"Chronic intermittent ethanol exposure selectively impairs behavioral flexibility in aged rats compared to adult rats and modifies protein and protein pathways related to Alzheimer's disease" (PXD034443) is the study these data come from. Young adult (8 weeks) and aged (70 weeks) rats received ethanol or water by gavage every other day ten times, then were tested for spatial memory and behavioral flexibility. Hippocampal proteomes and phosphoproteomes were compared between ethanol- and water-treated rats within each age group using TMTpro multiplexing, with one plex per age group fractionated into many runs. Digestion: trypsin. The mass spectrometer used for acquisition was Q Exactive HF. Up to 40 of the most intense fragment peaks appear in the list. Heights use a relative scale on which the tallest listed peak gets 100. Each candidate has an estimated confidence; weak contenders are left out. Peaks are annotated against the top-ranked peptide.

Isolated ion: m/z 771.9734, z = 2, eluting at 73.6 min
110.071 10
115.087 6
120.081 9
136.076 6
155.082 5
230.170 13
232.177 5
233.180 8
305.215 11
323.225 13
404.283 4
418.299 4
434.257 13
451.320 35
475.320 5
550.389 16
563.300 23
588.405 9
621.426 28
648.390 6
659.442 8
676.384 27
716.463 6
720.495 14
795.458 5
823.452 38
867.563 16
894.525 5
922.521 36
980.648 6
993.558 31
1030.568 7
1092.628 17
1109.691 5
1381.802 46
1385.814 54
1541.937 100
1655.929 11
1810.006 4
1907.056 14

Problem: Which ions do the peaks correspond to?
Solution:
120.081	Imm-F
305.215	tag ion
434.257	b1
451.320	y1
550.389	y2
563.300	b2
621.426	y3
648.390	a3
676.384	b3
720.495	y4
795.458	a4
823.452	b4
867.563	y5
894.525	a5
922.521	b5
980.648	y6
993.558	b6
1092.628	b7
1109.691	y7

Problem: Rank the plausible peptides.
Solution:
#1 [TMTpro]-EEIFVAVK[TMTpro], probability 0.99

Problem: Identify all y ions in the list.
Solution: y1, y2, y3, y4, y5, y6 and y7.

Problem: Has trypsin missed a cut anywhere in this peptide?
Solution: Zero.